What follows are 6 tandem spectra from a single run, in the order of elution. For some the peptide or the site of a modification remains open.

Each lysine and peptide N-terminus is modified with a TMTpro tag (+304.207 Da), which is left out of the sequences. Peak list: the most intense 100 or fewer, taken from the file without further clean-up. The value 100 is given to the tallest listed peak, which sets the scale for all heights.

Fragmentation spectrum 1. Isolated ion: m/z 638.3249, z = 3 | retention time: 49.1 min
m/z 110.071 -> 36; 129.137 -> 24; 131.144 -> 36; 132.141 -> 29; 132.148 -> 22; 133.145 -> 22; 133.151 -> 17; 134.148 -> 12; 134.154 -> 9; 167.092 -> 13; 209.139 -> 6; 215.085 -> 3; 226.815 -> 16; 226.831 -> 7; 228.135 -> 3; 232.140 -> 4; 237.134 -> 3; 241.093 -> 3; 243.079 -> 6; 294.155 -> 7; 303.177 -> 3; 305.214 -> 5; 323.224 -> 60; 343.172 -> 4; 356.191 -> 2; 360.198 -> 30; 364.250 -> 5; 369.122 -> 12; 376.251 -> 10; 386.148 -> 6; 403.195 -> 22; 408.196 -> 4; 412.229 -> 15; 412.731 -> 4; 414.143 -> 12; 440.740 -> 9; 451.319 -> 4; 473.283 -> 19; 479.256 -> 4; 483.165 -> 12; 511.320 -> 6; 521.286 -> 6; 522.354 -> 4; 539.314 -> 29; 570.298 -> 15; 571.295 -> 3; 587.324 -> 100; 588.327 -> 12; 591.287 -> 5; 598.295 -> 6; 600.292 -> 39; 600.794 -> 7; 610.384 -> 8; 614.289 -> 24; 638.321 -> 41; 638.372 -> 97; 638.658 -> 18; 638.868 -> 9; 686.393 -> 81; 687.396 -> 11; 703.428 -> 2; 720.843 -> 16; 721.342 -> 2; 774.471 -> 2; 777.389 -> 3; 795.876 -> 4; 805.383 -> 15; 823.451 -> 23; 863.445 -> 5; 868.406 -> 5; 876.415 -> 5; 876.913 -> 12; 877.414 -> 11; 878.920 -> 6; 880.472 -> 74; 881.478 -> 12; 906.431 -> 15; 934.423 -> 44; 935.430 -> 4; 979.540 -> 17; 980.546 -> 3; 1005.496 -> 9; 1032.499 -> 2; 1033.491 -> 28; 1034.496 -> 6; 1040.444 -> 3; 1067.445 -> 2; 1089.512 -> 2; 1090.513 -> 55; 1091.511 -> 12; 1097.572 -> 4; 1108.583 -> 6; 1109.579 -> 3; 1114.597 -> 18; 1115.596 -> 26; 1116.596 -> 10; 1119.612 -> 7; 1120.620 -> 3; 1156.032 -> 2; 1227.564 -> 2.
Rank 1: QMGN[-17.0265]SEVGHVNLGAGR
P(correct): 0.45
Other candidates: Q[-17.0265]MGNSEVGHVNLGAGR (prob. 0.25)
Positional isomers that this scan does not fully resolve.
Annotation (top candidate):
| m/z | ion |
|---|---|
| 232.140 | y2 |
| 303.177 | y3 |
| 360.198 | y4 |
| 473.283 | y5 |
| 587.324 | y6 |
| 686.393 | y7 |
| 823.451 | y8 |
| 412.229 | y8^2 |
| 880.472 | y9 |
| 440.740 | y9^2 |
| 979.540 | y10 |
| 1108.583 | y11 |
| 805.383 | b5 |
| 934.423 | b6 |
| 1033.491 | b7 |
| 1090.513 | b8 |
| 1227.564 | b9 |
| 614.289 | b9^2 |
| 720.843 | b11^2 |
| 777.389 | b12^2 |
| 343.172 | y4-17 |
| 570.298 | y6-17 |
| 863.445 | y9-17 |
| 906.431 | a6 |
| 1005.496 | a7 |
| 638.321 | p^3 |
| 209.139 | internal-HV-28 |
| 228.135 | internal-NL |
| 237.134 | internal-HV |
| 294.155 | internal-VGH |
| 356.191 | internal-NLGA |
| 408.196 | internal-GHVN |
| 110.071 | immonium H |
| 305.214 | cleaved tag |
| 129.137 | reporter ion |
| 131.144 | reporter ion |
| 132.141 | reporter ion |
| 132.148 | reporter ion |
| 133.145 | reporter ion |
| 133.151 | reporter ion |
| 134.148 | reporter ion |
| 134.154 | reporter ion |
| 412.731 | y8^2 isotope |
| 588.327 | y6 isotope |
| 638.658 | p^3 isotope |
| 687.396 | y7 isotope |
| 721.342 | b11^2 isotope |
| 881.478 | y9 isotope |
| 935.430 | b6 isotope |
| 980.546 | y10 isotope |
| 1034.496 | b7 isotope |
| 1091.511 | b8 isotope |
| 1109.579 | y11 isotope |

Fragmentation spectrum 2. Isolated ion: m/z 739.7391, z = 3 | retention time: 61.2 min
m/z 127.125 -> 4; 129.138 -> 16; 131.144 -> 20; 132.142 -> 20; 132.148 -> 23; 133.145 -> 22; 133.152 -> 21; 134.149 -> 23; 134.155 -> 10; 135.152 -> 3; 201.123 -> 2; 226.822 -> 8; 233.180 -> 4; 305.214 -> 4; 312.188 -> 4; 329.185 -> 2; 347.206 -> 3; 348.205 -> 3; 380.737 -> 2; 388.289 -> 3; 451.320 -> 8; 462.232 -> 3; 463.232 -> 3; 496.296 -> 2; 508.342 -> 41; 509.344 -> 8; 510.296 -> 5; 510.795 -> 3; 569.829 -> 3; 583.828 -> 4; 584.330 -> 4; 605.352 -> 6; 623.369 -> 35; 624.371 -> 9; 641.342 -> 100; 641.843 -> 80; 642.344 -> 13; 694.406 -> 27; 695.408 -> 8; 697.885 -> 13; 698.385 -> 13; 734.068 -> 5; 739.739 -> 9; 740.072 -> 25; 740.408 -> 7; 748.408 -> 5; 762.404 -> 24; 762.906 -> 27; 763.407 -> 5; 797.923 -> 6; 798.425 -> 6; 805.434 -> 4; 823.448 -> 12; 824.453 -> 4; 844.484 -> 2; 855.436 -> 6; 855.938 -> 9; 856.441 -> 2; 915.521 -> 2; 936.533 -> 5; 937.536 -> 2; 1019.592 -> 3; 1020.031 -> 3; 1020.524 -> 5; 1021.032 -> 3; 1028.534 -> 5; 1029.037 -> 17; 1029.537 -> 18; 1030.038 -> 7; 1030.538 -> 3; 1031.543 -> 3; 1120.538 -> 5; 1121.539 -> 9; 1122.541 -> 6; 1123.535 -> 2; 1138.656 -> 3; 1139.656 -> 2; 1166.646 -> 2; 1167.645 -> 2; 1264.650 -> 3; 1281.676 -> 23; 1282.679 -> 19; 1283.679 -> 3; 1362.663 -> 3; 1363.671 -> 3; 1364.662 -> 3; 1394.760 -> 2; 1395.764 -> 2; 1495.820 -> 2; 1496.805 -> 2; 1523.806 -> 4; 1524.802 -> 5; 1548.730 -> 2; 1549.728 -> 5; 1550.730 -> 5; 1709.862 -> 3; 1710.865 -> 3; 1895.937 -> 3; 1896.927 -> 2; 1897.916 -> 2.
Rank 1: LRGETASFDIEAN[+0.9840]GK
P(correct): 0.99
Mods: deamidation on N13
Annotation:
| m/z | ion |
|---|---|
| 451.320 | y1 |
| 508.342 | y2 |
| 623.369 | y3 |
| 312.188 | y3^2 |
| 694.406 | y4 |
| 823.448 | y5 |
| 936.533 | y6 |
| 380.737 | b4^2 |
| 510.296 | b7^2 |
| 1166.646 | b8 |
| 583.828 | b8^2 |
| 1281.676 | b9 |
| 641.342 | b9^2 |
| 1394.760 | b10 |
| 697.885 | b10^2 |
| 1523.806 | b11 |
| 762.404 | b11^2 |
| 797.923 | b12^2 |
| 1709.862 | b13 |
| 855.436 | b13^2 |
| 805.434 | y5-18 |
| 844.484 | b5-17 |
| 915.521 | b6-17 |
| 1264.650 | b9-17 |
| 1138.656 | a8 |
| 734.068 | p-17^3 |
| 739.739 | p^3 |
| 305.214 | cleaved tag |
| 127.125 | reporter ion |
| 129.138 | reporter ion |
| 131.144 | reporter ion |
| 132.142 | reporter ion |
| 132.148 | reporter ion |
| 133.145 | reporter ion |
| 133.152 | reporter ion |
| 134.149 | reporter ion |
| 134.155 | reporter ion |
| 135.152 | reporter ion |
| 509.344 | y2 isotope |
| 510.795 | b7^2 isotope |
| 584.330 | b8^2 isotope |
| 624.371 | y3 isotope |
| 641.843 | b9^2 isotope |
| 642.344 | b9^2 2nd isotope |
| 695.408 | y4 isotope |
| 698.385 | b10^2 isotope |
| 762.906 | b11^2 isotope |
| 763.407 | b11^2 2nd isotope |
| 798.425 | b12^2 isotope |
| 824.453 | y5 isotope |
| 855.938 | b13^2 isotope |
| 856.441 | b13^2 2nd isotope |
| 937.536 | y6 isotope |
| 1139.656 | a8 isotope |
| 1167.645 | b8 isotope |
| 1282.679 | b9 isotope |
| 1283.679 | b9 2nd isotope |
| 1395.764 | b10 isotope |
| 1524.802 | b11 isotope |
| 1710.865 | b13 isotope |

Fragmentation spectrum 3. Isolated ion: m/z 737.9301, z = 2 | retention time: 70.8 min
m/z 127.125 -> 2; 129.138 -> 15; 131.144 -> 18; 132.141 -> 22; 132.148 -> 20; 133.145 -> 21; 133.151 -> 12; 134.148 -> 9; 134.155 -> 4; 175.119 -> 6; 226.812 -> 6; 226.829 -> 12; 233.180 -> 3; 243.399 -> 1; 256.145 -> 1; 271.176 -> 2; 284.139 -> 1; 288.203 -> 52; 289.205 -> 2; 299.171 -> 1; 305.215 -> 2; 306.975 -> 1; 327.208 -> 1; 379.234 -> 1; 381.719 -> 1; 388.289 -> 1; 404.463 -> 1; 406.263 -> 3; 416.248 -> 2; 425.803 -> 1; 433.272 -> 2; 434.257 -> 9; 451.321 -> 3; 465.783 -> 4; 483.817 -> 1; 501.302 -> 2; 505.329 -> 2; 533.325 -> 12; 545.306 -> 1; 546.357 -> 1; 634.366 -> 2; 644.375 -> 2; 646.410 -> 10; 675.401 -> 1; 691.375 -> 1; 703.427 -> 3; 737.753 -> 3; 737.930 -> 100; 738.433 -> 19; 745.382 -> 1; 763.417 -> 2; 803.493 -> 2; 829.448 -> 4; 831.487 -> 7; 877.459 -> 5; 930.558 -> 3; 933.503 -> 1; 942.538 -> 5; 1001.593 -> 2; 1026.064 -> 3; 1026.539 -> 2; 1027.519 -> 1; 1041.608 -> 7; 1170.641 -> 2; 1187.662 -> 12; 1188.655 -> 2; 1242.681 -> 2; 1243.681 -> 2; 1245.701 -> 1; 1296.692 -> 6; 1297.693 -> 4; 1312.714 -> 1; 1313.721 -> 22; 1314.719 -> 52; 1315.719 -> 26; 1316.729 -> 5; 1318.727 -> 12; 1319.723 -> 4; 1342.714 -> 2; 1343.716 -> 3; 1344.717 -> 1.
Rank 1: Q[+0.9840]VIGQVAADLR
P(correct): 0.99
Mods: deamidation on Q1
Annotation:
| m/z | ion |
|---|---|
| 175.119 | y1 |
| 288.203 | y2 |
| 545.306 | y5 |
| 644.375 | y6 |
| 829.448 | y8 |
| 942.538 | y9 |
| 1041.608 | y10 |
| 434.257 | b1 |
| 533.325 | b2 |
| 646.410 | b3 |
| 703.427 | b4 |
| 831.487 | b5 |
| 930.558 | b6 |
| 1001.593 | b7 |
| 1187.662 | b9 |
| 271.176 | y2-17 |
| 1170.641 | b9-17 |
| 406.263 | a1 |
| 505.329 | a2 |
| 803.493 | a5 |
| 737.930 | p^2 |
| 299.171 | internal-IGQ |
| 305.215 | cleaved tag |
| 127.125 | reporter ion |
| 129.138 | reporter ion |
| 131.144 | reporter ion |
| 132.141 | reporter ion |
| 132.148 | reporter ion |
| 133.145 | reporter ion |
| 133.151 | reporter ion |
| 134.148 | reporter ion |
| 134.155 | reporter ion |
| 289.205 | y2 isotope |
| 738.433 | p^2 isotope |
| 1188.655 | b9 isotope |

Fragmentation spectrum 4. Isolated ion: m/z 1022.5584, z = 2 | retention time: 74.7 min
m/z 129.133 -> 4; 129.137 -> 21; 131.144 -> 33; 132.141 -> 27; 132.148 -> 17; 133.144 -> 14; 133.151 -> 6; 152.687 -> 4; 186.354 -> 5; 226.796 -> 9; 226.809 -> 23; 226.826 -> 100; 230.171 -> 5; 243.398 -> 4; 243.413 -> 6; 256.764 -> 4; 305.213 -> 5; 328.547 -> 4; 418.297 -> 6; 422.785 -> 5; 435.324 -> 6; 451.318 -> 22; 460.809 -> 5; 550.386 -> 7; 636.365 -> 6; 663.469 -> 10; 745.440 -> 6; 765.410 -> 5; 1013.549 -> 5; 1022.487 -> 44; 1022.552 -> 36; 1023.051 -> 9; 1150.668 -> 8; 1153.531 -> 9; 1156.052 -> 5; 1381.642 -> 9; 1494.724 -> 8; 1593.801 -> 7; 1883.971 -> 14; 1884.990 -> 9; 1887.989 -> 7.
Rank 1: IW[+31.9898]EEGSDEVLVK
P(correct): 0.90
Mods: dioxidation on W2
Annotation:
| m/z | ion |
|---|---|
| 451.318 | y1 |
| 550.386 | y2 |
| 663.469 | y3 |
| 1150.668 | y8 |
| 418.297 | b1 |
| 636.365 | b2 |
| 765.410 | b3 |
| 1153.531 | b7 |
| 1381.642 | b9 |
| 1494.724 | b10 |
| 1593.801 | b11 |
| 1013.549 | p-18^2 |
| 1022.552 | p^2 |
| 305.213 | cleaved tag |
| 129.133 | reporter ion |
| 129.137 | reporter ion |
| 131.144 | reporter ion |
| 132.141 | reporter ion |
| 132.148 | reporter ion |
| 133.144 | reporter ion |
| 133.151 | reporter ion |
| 1023.051 | p^2 isotope |

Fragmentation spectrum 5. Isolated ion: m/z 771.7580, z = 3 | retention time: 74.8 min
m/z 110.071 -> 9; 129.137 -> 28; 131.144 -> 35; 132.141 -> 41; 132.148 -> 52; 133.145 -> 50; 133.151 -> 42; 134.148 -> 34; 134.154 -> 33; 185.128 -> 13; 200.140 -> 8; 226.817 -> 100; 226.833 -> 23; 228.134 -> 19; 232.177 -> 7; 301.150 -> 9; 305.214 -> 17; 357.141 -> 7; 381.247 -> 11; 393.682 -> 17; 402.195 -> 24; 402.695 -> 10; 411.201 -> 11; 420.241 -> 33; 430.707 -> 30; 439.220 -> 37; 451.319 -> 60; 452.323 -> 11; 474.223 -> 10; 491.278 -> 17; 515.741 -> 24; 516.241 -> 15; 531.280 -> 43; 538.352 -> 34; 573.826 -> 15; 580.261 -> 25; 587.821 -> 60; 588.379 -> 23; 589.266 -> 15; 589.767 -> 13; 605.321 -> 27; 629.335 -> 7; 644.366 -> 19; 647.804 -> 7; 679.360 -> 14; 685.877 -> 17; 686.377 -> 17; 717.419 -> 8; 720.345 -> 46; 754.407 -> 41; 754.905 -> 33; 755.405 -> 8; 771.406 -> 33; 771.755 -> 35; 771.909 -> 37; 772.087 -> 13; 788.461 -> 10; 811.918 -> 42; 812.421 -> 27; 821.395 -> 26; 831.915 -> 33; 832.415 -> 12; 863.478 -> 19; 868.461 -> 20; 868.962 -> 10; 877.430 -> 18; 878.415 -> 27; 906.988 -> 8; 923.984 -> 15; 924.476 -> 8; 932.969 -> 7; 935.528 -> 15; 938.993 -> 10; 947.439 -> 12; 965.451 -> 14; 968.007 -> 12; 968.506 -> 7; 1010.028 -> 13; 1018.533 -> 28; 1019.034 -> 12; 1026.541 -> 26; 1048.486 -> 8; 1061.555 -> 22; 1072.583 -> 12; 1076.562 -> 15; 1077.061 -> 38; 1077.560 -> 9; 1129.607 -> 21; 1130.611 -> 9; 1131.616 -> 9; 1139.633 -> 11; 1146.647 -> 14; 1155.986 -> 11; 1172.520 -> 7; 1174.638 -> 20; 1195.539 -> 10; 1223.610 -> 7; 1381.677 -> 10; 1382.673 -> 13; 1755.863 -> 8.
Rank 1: DRGEDALIIYD[-18.0106]DLSK
P(correct): 0.45
Other candidates: DRGEDALIIYDD[-18.0106]LSK (prob. 0.45)
Positional isomers that this scan does not fully resolve.
Annotation (top candidate):
| m/z | ion |
|---|---|
| 451.319 | y1 |
| 538.352 | y2 |
| 863.478 | y5 |
| 1026.541 | y6 |
| 1139.633 | y7 |
| 420.241 | b1 |
| 877.430 | b5 |
| 439.220 | b5^2 |
| 1061.555 | b7 |
| 531.280 | b7^2 |
| 1174.638 | b8 |
| 587.821 | b8^2 |
| 644.366 | b9^2 |
| 831.915 | b12^2 |
| 938.993 | y14-17^2 |
| 430.707 | b5-17^2 |
| 1146.647 | a8 |
| 771.755 | p^3 |
| 305.214 | cleaved tag |
| 129.137 | reporter ion |
| 131.144 | reporter ion |
| 132.141 | reporter ion |
| 132.148 | reporter ion |
| 133.145 | reporter ion |
| 133.151 | reporter ion |
| 134.148 | reporter ion |
| 134.154 | reporter ion |
| 452.323 | y1 isotope |
| 772.087 | p^3 isotope |
| 832.415 | b12^2 isotope |

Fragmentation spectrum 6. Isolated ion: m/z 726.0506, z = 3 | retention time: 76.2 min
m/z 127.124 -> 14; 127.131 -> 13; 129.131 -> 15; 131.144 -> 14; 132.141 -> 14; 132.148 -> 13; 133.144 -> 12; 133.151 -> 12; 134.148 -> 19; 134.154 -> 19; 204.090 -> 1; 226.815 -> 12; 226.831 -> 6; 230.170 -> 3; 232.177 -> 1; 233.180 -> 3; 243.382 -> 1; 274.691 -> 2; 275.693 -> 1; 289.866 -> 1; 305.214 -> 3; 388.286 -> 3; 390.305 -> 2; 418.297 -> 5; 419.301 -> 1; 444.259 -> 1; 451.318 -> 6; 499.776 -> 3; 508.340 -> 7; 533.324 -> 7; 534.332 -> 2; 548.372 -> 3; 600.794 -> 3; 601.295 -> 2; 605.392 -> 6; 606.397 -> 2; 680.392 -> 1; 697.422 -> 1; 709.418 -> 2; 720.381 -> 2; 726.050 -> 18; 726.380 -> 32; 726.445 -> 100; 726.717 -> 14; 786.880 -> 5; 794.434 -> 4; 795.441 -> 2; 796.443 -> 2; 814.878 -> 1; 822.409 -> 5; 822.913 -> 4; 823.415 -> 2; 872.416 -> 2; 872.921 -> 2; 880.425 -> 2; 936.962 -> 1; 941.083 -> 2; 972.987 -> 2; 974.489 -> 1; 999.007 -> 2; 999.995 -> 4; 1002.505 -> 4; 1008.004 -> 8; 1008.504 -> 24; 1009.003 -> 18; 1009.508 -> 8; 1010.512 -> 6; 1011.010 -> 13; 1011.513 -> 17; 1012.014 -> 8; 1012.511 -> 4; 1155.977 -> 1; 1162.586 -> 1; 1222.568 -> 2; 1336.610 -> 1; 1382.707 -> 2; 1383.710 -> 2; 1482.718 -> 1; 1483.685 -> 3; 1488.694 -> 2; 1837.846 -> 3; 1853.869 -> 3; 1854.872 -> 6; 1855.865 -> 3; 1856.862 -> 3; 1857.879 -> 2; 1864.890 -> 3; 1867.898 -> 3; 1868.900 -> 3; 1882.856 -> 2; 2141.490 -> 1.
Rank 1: LDFNPATDELEGPK plus a sodium ion in place of a proton (+21.982 Da), site not determined
P(correct): 0.90
From protein: Aconitate hydratase A (leuC, Q6MJJ3)
Annotation:
| m/z | ion |
|---|---|
| 451.318 | y1 |
| 548.372 | y2 |
| 274.691 | y2^2 |
| 605.392 | y3 |
| 499.776 | y6^2 |
| 1382.707 | y10 |
| 822.409 | y12^2 |
| 418.297 | b1 |
| 533.324 | b2 |
| 680.392 | b3 |
| 794.434 | b4 |
| 390.305 | a1 |
| 726.050 | p^3 |
| 305.214 | cleaved tag |
| 127.124 | reporter ion |
| 127.131 | reporter ion |
| 129.131 | reporter ion |
| 131.144 | reporter ion |
| 132.141 | reporter ion |
| 132.148 | reporter ion |
| 133.144 | reporter ion |
| 133.151 | reporter ion |
| 134.148 | reporter ion |
| 134.154 | reporter ion |
| 419.301 | b1 isotope |
| 534.332 | b2 isotope |
| 606.397 | y3 isotope |
| 726.380 | p^3 isotope |
| 726.717 | p^3 2nd isotope |
| 795.441 | b4 isotope |
| 796.443 | b4 2nd isotope |
| 822.913 | y12^2 isotope |
| 823.415 | y12^2 2nd isotope |
| 1383.710 | y10 isotope |

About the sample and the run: Protease for the digest: trypsin. Spectrometer: Orbitrap Fusion Lumos.